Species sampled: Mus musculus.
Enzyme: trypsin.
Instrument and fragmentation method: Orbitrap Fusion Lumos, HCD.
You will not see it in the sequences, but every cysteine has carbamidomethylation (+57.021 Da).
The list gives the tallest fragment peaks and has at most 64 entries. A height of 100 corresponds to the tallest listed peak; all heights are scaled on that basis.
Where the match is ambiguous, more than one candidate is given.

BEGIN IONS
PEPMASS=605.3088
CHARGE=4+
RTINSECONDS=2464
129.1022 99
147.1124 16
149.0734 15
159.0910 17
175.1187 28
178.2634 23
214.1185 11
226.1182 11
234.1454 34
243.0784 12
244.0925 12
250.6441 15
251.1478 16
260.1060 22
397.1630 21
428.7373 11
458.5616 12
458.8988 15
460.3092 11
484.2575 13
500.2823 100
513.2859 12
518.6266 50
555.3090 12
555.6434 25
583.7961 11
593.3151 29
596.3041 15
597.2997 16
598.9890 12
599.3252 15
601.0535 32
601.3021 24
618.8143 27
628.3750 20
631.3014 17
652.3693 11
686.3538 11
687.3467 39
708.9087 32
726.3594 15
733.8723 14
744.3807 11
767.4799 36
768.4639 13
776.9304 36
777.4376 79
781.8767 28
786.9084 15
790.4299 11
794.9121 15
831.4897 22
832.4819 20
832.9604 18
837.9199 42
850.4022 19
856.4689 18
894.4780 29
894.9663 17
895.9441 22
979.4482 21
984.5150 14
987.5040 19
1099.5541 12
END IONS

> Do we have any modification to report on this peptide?
No, nothing to report.

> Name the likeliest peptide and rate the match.
KNAMWLSTIHHDQPMKPLDR
Chance of being right: 0.99

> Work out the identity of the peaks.
175.1187 (y1), 500.2823 (y4), 250.6441 (y4^2), 628.3750 (y5), 856.4689 (y7), 428.7373 (y7^2), 984.5150 (y8), 1099.5541 (y9), 618.8143 (y10^2), 687.3467 (y11^2), 458.5616 (y11^3), 837.9199 (y14^2), 987.5040 (y16^2), 631.3014 (b5), 744.3807 (b6), 781.8767 (b13^2), 484.2575 (y8-17^2), 226.1182 (b2-17), 601.0535 (precursor-17^4), 159.0910 (imm(W)), 458.8988 (y11^3 iso1), 601.3021 (precursor-17^4 iso1)

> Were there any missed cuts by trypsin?
n = 1; after K1.

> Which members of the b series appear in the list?
b5, b6 and b13.